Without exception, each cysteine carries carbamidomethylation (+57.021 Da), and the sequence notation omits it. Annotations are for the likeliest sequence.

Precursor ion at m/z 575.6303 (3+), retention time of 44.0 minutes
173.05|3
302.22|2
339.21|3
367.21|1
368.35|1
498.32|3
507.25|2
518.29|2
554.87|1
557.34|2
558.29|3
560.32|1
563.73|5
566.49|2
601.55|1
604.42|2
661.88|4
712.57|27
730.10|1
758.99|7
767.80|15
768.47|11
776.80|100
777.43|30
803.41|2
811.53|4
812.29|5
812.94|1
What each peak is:
- b2, 173.05
- y9++, 498.32
- y5, 507.25
- y12++, 661.88
- y13++, 712.57
- y14-H2O++, 767.80
- y14++, 776.80
- y15++, 812.29
Proposed peptides:
  TAETDVLFNKVESSGK, probability 99%
Mods: none
Chemical formula: C74H121N19O28
Monoisotopic mass: 1723.8628 Da
Mass error: +3.6 ppm
Backbone bonds with an ion: 6 of 15
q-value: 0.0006
Source protein: PMS1 protein homolog 1 (PMS1, P54277)
Residues: 363-378
Precursor neutral mass: 1723.869 Da

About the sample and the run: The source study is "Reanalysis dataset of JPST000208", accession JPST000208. Species of origin: Homo sapiens. Sample conditions: material: cultured cells; health: colorectal cancer; mixed cell lines: SW480 (non-metastatic) and SW620 (metastatic). The proteins were cleaved with trypsin. Note that the instrument was LTQ Orbitrap Velos. Fragment masses are of low resolution, good to about 0.5 m/z.